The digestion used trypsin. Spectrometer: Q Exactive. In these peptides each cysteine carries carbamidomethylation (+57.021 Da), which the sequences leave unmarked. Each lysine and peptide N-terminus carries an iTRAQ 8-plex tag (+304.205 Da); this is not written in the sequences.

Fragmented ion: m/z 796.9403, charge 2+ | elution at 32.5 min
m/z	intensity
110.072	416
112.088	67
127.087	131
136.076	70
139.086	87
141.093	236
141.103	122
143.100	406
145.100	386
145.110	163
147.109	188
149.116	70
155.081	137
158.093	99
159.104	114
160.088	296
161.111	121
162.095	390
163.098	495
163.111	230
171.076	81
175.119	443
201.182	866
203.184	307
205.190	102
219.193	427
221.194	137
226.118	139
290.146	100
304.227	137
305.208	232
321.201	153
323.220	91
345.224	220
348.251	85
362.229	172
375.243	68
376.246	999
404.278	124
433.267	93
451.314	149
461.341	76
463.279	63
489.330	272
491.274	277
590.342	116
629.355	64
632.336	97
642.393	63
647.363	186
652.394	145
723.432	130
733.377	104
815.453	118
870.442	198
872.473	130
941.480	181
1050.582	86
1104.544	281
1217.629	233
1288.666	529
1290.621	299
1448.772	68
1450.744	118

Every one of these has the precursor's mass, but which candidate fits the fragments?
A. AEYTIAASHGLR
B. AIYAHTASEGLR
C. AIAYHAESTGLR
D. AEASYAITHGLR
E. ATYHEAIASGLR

Selected: B, AIYAHTASEGLR. The number of matched b and y ions is 4 for A, 12 for B, 9 for C, 4 for D and 4 for E.

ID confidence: secure
Explained peaks: 175.119: y1 +R, 345.224: y3 +GL, 632.336: y6 +ASE, 733.377: y7 +T, 870.442: y8 +H, 941.480: y9 +A, 1104.544: y10 +Y, 1217.629: y11 +I, 376.246: b1 +A, 489.330: b2 +I, 652.394: b3 +Y, 723.432: b4 +A, 158.093: y1-NH3, 348.251: a1, 461.341: a2, 110.072: H immonium, 112.088: R-NH3 immonium, 136.076: Y immonium